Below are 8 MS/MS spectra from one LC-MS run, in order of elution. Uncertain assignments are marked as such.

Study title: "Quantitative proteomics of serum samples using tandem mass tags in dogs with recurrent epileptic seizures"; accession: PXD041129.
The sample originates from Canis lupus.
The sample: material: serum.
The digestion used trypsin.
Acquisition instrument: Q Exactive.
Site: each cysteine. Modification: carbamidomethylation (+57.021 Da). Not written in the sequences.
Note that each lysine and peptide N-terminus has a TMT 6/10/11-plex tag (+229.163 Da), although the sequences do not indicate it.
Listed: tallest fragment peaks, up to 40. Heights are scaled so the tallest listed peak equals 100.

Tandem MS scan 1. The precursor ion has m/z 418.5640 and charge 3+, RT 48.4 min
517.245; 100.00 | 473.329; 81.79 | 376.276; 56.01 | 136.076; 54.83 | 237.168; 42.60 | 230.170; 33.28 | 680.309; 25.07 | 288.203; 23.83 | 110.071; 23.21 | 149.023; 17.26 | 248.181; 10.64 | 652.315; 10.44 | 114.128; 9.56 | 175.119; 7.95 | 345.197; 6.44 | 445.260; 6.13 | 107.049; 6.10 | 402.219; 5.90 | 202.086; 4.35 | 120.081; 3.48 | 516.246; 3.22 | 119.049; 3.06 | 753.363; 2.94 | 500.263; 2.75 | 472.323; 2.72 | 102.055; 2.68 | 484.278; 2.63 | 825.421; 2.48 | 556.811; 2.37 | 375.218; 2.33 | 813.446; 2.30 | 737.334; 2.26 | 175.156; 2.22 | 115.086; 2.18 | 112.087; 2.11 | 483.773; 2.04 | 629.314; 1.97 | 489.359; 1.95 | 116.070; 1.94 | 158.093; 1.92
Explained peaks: 136.076 is immonium Y, 230.170 is intact tag, 237.168 is y2 2+, 345.197 is b1, 376.276 is y1, 402.219 is b2, 473.329 is y2, 517.245 is b3, 652.315 is a4, 680.309 is b4
Match: N(+0.98)GDYTPK
Posterior probability: 99%

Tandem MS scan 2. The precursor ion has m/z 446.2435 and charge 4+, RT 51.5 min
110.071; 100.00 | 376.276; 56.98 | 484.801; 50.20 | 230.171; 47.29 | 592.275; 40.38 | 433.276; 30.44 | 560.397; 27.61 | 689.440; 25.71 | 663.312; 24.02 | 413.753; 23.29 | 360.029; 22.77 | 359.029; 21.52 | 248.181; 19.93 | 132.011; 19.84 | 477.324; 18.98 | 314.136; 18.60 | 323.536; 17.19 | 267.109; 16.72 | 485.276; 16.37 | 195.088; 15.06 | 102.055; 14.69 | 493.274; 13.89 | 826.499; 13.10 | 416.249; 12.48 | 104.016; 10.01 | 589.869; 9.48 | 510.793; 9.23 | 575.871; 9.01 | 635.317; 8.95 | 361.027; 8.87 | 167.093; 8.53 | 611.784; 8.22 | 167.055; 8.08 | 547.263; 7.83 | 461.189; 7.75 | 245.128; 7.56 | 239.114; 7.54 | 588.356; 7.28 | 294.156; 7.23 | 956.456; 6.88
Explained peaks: 102.055 is immonium E, 110.071 is immonium H, 167.093 is internal-GH-CO, 195.088 is internal-GH, 230.171 is intact tag, 239.114 is internal-HE-CO, 267.109 is internal-HE, 294.156 is internal-VGH, 376.276 is y1, 413.753 is y5 2+, 461.189 is internal-GHHE, 510.793 is y7 2+, 547.263 is b7 2+, 560.397 is y3, 592.275 is b2, 611.784 is b8 2+, 635.317 is a3, 663.312 is b3, 689.440 is y4, 826.499 is y5, 956.456 is b6
Match: W(+15.99)CAVGHHEIAK
Posterior probability: 75%

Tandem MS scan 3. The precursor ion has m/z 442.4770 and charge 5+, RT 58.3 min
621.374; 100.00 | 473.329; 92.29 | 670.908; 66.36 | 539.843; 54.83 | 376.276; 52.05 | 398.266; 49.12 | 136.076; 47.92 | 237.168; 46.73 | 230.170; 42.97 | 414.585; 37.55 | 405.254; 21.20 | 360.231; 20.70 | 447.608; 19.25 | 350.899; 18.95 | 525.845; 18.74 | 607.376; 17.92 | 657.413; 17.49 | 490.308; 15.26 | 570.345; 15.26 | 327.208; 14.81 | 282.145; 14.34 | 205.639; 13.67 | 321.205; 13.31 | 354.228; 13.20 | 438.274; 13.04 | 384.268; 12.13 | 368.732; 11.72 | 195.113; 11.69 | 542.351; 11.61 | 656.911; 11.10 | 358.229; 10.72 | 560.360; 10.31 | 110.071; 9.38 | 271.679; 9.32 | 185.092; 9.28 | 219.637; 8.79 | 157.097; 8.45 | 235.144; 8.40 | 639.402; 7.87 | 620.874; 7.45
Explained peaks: 110.071 is immonium H, 136.076 is immonium Y, 157.097 is internal-PS-CO, 185.092 is internal-PS, 195.113 is internal-PP, 219.637 is b2 2+, 230.170 is intact tag, 237.168 is y2 2+, 271.679 is y3-H2O 2+, 282.145 is internal-PPS, 327.208 is b5 3+, 360.231 is b6 3+, 368.732 is y5-H2O 2+, 376.276 is y1, 398.266 is b3 2+, 414.585 is b7 3+, 447.608 is b8 3+, 473.329 is y2, 490.308 is b5 2+, 539.843 is b6 2+, 542.351 is y3-H2O, 560.360 is y3, 621.374 is b7 2+, 639.402 is y4-H2O, 657.413 is y4, 670.908 is b8 2+
Match: AHKPSVYVLPPSPK with an M+1 precursor
Posterior probability: 99%

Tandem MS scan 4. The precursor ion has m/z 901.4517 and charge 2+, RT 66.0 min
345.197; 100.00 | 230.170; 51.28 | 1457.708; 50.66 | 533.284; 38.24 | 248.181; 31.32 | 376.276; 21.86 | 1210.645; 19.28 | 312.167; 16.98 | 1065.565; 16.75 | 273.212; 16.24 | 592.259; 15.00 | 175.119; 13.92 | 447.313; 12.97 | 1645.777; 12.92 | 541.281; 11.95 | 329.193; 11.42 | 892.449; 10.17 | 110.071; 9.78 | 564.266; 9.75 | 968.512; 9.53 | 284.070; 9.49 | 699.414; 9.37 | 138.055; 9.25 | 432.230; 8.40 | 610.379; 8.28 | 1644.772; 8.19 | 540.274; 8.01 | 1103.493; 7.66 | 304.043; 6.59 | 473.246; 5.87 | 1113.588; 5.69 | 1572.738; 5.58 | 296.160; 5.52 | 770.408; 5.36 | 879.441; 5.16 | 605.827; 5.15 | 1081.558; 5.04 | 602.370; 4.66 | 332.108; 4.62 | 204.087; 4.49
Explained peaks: 175.119 is y1, 230.170 is intact tag, 296.160 is internal-PPT, 312.167 is y3-NH3, 329.193 is y3, 345.197 is b1, 432.230 is b2, 473.246 is y5, 564.266 is a3, 592.259 is b3, 605.827 is y12 2+, 699.414 is y7, 892.449 is parent-H2O 2+, 1103.493 is b8, 1113.588 is y11, 1210.645 is y12, 1457.708 is y14
Match: N(+0.98)SCPPTSELLGSPGR
Posterior probability: 99%

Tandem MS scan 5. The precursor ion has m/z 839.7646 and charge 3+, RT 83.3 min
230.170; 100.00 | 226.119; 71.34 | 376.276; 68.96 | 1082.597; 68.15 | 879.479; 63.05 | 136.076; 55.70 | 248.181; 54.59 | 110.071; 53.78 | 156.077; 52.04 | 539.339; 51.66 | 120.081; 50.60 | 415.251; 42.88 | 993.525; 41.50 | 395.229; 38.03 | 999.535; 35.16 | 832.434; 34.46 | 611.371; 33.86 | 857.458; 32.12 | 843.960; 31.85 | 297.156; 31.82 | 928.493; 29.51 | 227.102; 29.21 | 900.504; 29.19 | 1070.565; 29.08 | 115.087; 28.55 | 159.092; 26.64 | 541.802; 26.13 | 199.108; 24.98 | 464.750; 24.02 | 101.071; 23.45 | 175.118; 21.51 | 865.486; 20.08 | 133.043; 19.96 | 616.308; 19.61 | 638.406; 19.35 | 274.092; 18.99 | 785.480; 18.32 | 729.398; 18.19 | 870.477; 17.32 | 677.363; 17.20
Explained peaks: 101.071 is immonium Q, 120.081 is immonium F, 133.043 is immonium C(cam), 136.076 is immonium Y, 230.170 is intact tag, 376.276 is y1, 539.339 is y2, 616.308 is b3, 638.406 is y3, 729.398 is b4, 785.480 is y4, 857.458 is b5, 900.504 is y5, 928.493 is b6, 999.535 is b7, 1070.565 is b8
Match: QEELQAAACETGVDFVYK with an M+1 precursor
Posterior probability: 99%

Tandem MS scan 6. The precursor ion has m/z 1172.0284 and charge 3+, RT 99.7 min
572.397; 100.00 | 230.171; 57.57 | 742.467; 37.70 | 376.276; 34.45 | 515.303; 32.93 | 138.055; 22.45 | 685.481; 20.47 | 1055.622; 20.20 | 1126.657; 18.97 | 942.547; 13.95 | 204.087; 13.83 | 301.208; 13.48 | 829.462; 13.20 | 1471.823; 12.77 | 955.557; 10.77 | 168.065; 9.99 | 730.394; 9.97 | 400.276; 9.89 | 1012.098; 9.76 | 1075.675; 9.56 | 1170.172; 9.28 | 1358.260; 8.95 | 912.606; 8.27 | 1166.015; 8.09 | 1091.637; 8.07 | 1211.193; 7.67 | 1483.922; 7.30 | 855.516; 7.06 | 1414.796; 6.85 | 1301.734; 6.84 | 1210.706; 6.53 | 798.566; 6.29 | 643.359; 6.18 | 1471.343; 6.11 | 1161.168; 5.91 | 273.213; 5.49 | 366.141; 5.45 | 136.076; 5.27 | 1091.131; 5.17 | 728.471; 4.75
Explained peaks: 136.076 is immonium Y, 230.171 is intact tag, 273.213 is a1, 301.208 is b1, 376.276 is y1, 400.276 is b2, 515.303 is b3, 572.397 is y3, 643.359 is b4, 685.481 is y4, 730.394 is b5, 742.467 is b10 2+, 798.566 is y5, 829.462 is b6, 855.516 is b12 2+, 912.606 is y6, 942.547 is b7, 955.557 is b14 2+, 1012.098 is b15 2+, 1055.622 is b8, 1075.675 is y7, 1091.131 is b17 2+, 1091.637 is b17 2+ 13C, 1161.168 is b19-H2O 2+, 1166.015 is parent-NH3 3+, 1170.172 is b19 2+, 1210.706 is b20-H2O 2+, 1211.193 is b20-NH3 2+, 1358.260 is b22 2+, 1414.796 is b23 2+, 1471.343 is b24 2+, 1483.922 is b10
Match: AVDQSVLLAKPEAELSAASVYNLLPVK with an M+1 precursor
Posterior probability: 99%

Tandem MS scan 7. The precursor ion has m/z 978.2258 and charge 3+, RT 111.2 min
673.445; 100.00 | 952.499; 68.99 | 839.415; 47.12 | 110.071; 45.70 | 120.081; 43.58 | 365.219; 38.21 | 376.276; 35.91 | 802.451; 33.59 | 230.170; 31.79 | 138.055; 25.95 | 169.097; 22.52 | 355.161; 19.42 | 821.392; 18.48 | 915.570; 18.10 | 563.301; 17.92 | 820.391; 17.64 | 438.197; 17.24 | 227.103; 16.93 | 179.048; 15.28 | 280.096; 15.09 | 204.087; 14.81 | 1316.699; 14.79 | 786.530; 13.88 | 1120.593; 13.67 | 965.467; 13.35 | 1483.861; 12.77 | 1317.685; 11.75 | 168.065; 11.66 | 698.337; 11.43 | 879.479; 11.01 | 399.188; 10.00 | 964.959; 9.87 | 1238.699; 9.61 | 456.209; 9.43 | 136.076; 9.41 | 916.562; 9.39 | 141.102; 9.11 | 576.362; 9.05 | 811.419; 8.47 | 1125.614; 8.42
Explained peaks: 120.081 is immonium F, 141.102 is internal-PA-CO, 169.097 is internal-PA, 227.103 is internal-PE, 230.170 is intact tag, 355.161 is internal-PEQ, 376.276 is y1, 456.209 is internal-PEQT, 563.301 is b3, 673.445 is y4, 698.337 is internal-PEQTIE, 786.530 is y5, 811.419 is a5, 839.415 is b5, 915.570 is y6, 952.499 is b6, 1120.593 is b8, 1316.699 is b10-H2O, 1483.861 is y11
Match: FADFELPAITIPEQTIEIPSIK with an M+2 precursor
Posterior probability: 90%

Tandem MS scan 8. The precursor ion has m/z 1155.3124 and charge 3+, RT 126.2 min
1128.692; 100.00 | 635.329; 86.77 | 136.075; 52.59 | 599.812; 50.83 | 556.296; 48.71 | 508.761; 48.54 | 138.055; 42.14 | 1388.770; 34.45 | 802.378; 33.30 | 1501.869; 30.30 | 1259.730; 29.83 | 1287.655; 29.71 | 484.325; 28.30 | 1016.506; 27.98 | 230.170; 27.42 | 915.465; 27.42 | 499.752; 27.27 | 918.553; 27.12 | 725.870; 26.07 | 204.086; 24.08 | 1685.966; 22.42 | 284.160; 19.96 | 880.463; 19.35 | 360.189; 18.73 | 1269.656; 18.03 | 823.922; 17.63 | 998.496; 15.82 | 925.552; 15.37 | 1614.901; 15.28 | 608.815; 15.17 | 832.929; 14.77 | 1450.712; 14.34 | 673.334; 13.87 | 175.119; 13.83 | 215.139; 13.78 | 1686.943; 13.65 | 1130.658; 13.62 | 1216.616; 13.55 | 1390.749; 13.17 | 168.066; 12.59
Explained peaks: 136.075 is immonium Y, 175.119 is y1, 215.139 is internal-LT, 230.170 is intact tag, 484.325 is y4, 673.334 is b5, 802.378 is b6, 915.465 is b7, 918.553 is y8, 998.496 is b8-H2O, 1016.506 is b8, 1128.692 is y10, 1216.616 is b10, 1259.730 is y11, 1269.656 is b11-H2O, 1287.655 is b11, 1388.770 is y12, 1450.712 is b12, 1501.869 is y13, 1685.966 is y15
Match: GGVDDELTLSAYITIALLEMPLPVTHPLVR with an M+1 precursor
Posterior probability: 99%